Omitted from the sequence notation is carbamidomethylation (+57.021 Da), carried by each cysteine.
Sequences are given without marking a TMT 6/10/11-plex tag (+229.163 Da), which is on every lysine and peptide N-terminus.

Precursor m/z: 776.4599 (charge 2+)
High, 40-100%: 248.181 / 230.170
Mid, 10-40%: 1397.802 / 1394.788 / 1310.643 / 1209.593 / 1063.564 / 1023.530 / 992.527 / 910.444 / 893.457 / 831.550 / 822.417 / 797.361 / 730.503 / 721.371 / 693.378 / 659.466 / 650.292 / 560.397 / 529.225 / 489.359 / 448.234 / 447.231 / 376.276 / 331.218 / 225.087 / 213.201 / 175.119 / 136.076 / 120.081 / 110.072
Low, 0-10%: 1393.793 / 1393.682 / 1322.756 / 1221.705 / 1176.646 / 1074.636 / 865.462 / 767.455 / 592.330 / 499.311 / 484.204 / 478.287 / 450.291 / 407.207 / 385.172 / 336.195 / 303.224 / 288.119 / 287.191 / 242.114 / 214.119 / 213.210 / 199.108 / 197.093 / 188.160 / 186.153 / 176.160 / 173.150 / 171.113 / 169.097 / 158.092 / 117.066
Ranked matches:
* TFNETAVALK (0.99)
Molecular formula: C65[13C]8H120N14[15N]2O20; Monoisotopic mass: 1550.9074 Da; Matched intensity: 44%; Cleavages seen: 9 of 9; From protein: Membrane-associated 30 kD protein-like (Synpcc7942_0794, Q31Q43); Measured neutral mass: 1550.905 Da; Order not shown by the fragments: none
Fragment annotation: 120.081 F immonium; 230.170 cleaved tag; 303.224 a1; 331.218 b1; 376.276 y1; 450.291 a2; 478.287 b2; 489.359 y2; 560.397 y3; 592.330 b3; 659.466 y4; 693.378 a4; 721.371 b4; 730.503 y5; 767.455 precursor-H2O^2+; 822.417 b5; 831.550 y6; 865.462 a6; 893.457 b6; 992.527 b7; 1063.564 b8; 1074.636 y8; 1176.646 b9; 1221.705 y9

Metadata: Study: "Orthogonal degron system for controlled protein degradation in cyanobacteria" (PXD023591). Taxon: Synechococcus elongatus PCC 7942 = FACHB-805. Experimental condition: strain: PCC 7942; method: TMT labelling, nanoLC-MS/MS Q Exactive HF-X, HCD DDA; mixed conditions: uninduced, 2 h induced, 4 h induced degron system (3 replicates each). The proteins underwent trypsin digestion.